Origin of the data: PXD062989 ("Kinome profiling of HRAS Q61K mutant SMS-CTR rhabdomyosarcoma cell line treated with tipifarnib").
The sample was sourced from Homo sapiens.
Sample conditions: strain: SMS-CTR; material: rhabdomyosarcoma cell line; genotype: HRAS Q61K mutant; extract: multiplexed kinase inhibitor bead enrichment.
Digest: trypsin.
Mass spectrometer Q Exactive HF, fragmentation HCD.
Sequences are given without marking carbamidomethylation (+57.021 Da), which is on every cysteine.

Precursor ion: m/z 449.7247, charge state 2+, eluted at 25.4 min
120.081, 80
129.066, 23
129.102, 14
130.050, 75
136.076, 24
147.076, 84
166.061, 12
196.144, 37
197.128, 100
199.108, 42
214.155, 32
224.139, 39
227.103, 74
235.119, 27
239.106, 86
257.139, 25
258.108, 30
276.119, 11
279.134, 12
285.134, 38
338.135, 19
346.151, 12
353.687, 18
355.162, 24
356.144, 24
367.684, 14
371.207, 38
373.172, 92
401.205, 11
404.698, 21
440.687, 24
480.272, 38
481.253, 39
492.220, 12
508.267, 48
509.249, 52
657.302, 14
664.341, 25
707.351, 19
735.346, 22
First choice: QLFHPEQ 50% or QIFHPEQ 50%
These differ only by I and L, which have the same mass.
Precursor neutral mass: 897.435 Da
Fragment assignments for the leading candidate: 120.081 -> Imm-F | 129.066 -> y1-H2O | 130.050 -> y1-NH3 | 147.076 -> y1 | 199.108 -> PE-CO internal | 214.155 -> a2 | 224.139 -> b2-H2O | 227.103 -> PE internal | 235.119 -> HP internal | 257.139 -> FH-CO internal | 258.108 -> y2-H2O | 276.119 -> y2 | 285.134 -> FH internal | 355.162 -> y3-H2O | 356.144 -> y3-NH3 | 367.684 -> b6-H2O(2+) | 371.207 -> b3-H2O | 373.172 -> y3 | 492.220 -> y4-H2O | 508.267 -> b4-H2O | 509.249 -> b4-NH3 | 657.302 -> y5 | 735.346 -> b6-NH3